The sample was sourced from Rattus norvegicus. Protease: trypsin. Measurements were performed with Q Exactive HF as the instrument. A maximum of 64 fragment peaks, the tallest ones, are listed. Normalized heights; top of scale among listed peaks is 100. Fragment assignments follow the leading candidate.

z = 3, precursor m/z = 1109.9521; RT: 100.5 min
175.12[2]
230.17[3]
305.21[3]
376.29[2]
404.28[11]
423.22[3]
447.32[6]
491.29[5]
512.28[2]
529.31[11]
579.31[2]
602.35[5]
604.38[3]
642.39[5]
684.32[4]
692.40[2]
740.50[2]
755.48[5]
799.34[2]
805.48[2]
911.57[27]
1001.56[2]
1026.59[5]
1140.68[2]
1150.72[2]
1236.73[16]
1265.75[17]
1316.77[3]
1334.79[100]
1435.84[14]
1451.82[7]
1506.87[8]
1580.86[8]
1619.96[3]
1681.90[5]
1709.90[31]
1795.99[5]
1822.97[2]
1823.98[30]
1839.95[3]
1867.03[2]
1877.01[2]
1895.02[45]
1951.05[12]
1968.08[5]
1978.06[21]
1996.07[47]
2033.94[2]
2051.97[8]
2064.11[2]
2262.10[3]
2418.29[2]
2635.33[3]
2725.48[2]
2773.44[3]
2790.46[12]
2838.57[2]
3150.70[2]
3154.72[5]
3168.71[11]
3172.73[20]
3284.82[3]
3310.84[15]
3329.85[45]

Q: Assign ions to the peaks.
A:
y1 +R	175.12
y5	529.31
y6 +L	642.39
y7 +I	755.48
y9 +GV	911.57
y10 +D	1026.59
y12 +PL	1236.73
b1 +[TMTpro]-W	491.29
b2 +I	604.38
b4 +NK[TMTpro]	1150.72
b5 +D	1265.75
b7 +GE	1451.82
b8 +E	1580.86
b9 +E	1709.90
b10 +L	1822.97
y5-NH3	512.28
a9	1681.90
internal PPLD	423.22
internal PPLDGV	579.31
whole tag	305.21

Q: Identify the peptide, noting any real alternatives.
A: [TMTpro]-WINK[TMTpro]DGEEELATPPLDGVILPGVTR
Estimated confidence: high, 99%

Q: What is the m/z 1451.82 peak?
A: m/z 1451.82 represents b7, namely the first 7 residues (WINKDGE), charge 1+.

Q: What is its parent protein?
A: Branched-chain-amino-acid aminotransferase, cytosolic (Bcat1, P54690), residues 292 to 316; the same sequence is also encoded elsewhere (other genes: 1).

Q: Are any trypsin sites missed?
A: 1, after K4.

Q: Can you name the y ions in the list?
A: y1, y5, y6, y7, y9, y10 and y12.